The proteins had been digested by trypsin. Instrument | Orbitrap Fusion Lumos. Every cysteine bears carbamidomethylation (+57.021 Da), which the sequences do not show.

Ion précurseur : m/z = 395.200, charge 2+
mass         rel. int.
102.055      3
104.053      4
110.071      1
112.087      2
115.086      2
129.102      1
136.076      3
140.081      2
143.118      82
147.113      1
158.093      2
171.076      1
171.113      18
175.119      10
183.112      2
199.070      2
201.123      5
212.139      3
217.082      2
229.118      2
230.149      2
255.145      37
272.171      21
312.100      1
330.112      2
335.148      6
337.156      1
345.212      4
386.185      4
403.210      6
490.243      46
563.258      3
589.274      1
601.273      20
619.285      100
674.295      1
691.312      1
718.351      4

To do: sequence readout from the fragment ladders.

Precursor: m/z 395.200; charge: 2+; neutral mass: 788.385 Da.

Start at 19.018 (water plus a proton) and follow the y series from the C-terminus:
y1 175.119: +156.101 = R
y2 272.171: +97.052 = P
y3 403.210: +131.039 = M
y4 490.243: +87.033 = S
y5 619.285: +129.042 = E
y6 718.351: +99.066 = V
Going from the last y ion to the whole peptide (MH+): 71.04 = A

The spectrum matches AVESMPR, whose calculated mass is 788.385 Da.

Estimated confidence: firm
Identified fragments: [(102.055, "Imm-E"), (104.053, "Imm-M"), (112.087, "Imm-R-NH3"), (143.118, "a(2)"), (158.093, "y(1)-NH3"), (171.113, "b(2)"), (175.119, "y(1)"), (199.070, "internal ES-H2O"), (201.123, "internal VE-CO"), (217.082, "internal ES"), (229.118, "internal VE"), (255.145, "y(2)-NH3"), (272.171, "y(2)"), (386.185, "y(3)-NH3"), (403.210, "y(3)"), (490.243, "y(4)"), (601.273, "y(5)-H2O"), (619.285, "y(5)"), (718.351, "y(6)")]